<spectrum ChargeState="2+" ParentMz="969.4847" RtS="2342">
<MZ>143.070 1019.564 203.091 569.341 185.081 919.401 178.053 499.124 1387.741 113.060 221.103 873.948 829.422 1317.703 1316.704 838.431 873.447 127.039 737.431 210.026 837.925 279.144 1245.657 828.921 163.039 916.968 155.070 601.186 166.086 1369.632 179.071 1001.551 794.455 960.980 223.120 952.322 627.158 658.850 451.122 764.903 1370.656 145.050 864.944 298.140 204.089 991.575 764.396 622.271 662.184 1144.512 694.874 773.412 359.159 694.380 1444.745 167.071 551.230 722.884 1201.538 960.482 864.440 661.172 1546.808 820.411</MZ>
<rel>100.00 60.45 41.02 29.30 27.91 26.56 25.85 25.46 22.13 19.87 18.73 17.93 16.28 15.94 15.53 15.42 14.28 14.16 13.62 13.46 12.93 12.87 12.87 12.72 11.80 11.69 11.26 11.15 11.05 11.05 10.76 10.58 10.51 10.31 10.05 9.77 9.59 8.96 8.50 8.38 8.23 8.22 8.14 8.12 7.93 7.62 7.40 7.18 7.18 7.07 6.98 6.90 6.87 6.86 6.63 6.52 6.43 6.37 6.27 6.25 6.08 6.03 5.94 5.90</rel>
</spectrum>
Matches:
1. EGLLRPAGPGAPEAAGTEASS	0.99
Modified residues: none
Molecular formula: C81H132N24O31
Matched intensity: 50%
Backbone bonds with an ion: 12 of 20
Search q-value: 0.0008
Assigned peaks:
1019.564	b11+
569.341	b5+
919.401	y10+
1387.741	b15+
873.948	b19++ iso1
829.422	b18-NH3++
1317.703	b14+ iso1
1316.704	b14+
838.431	b18++ iso1
873.447	b19++
737.431	b7+
837.925	b18++
1245.657	b13+
828.921	b18-H2O++
916.968	b20++
1369.632	y16+
1001.551	b11-H2O+
794.455	b8+
960.980	p-NH3++
658.850	b14++
764.903	b17-NH3++
864.944	b19-NH3++
298.140	int. APE
991.575	a11+
764.396	b17-H2O++
622.271	y7+
1144.512	y13+
773.412	b17++
359.159	int. AGTE
694.380	b15++
1444.745	b16+
551.230	y6+
722.884	b16++
1201.538	y14+
960.482	p-H2O++
864.440	b19-H2O++

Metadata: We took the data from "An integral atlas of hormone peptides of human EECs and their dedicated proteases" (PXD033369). Origin (species): Homo sapiens. Experimental condition: genotype: CPE knockout. Peptides analyzed as is, no protease digest. The instrument was Orbitrap Exploris 480.